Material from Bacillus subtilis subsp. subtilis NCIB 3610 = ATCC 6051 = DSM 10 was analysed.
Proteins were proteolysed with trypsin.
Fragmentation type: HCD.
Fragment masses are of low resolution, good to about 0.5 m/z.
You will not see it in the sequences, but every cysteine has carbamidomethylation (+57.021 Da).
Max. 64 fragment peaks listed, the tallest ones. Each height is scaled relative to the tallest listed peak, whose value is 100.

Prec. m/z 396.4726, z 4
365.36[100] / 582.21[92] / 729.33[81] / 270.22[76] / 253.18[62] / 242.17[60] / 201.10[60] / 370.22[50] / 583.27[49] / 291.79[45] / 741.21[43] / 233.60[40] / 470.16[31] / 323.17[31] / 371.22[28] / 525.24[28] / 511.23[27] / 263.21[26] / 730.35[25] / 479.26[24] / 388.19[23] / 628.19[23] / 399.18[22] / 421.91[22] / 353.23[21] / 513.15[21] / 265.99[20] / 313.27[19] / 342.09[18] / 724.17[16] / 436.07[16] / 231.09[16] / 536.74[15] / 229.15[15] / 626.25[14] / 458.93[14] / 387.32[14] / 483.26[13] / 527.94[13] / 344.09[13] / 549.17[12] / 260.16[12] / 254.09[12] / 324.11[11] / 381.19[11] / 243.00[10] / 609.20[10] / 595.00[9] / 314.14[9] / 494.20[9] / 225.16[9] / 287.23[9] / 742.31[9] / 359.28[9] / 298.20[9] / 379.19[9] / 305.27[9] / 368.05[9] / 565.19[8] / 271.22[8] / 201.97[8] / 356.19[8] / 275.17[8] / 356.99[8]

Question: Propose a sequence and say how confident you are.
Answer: LRQLDDIFGHQIK [confident]

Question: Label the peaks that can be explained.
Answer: y(2) 260.16, y(3) 388.19, y(4) 525.24, y(5) 582.21, y(5)++ 291.79, y(6) 729.33, y(6)++ 365.36, y(7)++ 421.91, y(8)++ 479.26, y(9)++ 536.74, b(2) 270.22, b(4) 511.23, b(5) 626.25, b(6) 741.21, y(6)-H2O++ 356.19, b(3)-NH3 381.19, b(4)-NH3 494.20, a(2) 242.17, a(3) or y(3)-H2O 370.22, y(6) iso1 730.35, b(6) iso1 742.31

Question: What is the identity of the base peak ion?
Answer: m/z 365.36 is y(6)++: the last 6 residues (FGHQIK), charge 2+.

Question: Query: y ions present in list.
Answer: y2, y3, y4, y5, y6, y7, y8 and y9.